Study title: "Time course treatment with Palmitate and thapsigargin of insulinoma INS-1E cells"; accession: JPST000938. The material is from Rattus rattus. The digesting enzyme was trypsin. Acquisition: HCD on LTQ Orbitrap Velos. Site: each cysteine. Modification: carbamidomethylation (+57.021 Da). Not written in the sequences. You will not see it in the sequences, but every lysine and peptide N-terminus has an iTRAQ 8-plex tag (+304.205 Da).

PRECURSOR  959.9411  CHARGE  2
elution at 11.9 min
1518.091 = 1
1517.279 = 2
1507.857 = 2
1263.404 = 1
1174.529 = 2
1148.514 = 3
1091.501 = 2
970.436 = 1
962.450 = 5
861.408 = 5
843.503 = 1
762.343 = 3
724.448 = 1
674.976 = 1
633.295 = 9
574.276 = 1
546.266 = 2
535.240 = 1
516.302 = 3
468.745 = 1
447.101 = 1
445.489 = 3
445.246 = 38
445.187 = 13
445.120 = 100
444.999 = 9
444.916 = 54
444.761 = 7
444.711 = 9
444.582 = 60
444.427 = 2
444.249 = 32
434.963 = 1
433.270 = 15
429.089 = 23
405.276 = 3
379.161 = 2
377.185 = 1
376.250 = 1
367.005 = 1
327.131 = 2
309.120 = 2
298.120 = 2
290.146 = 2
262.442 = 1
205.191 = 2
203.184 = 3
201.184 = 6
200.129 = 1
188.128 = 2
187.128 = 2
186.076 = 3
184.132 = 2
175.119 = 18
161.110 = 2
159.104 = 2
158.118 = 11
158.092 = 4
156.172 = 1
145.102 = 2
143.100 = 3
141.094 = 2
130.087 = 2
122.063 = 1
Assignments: y(1) +R (175.119); y(2) +D (290.146); y(4) +QQ (546.266); y(5) +S (633.295); y(6) +E (762.343); y(7) +V (861.408); y(8) +T (962.450); y(9) +E (1091.501); b(1) +Q (433.270); y(1)-17 (158.092); y(10)-64 (1174.529); b(2)-64 (516.302); a(1) (405.276)
Rank 1: QM(+15.99)TM(+15.99)ETVESQQDR [good]
Modifications: oxidation on M2 and oxidation on M4 | Molecular formula: C68[13C]7H127N22[15N]O31S2 | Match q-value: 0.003 | Protein match: cAMP-responsive element modulator (Crem, Q03061) | Location: 16-28 | Measured neutral mass: 1917.868 Da | Stretches of unproven order: M2-M4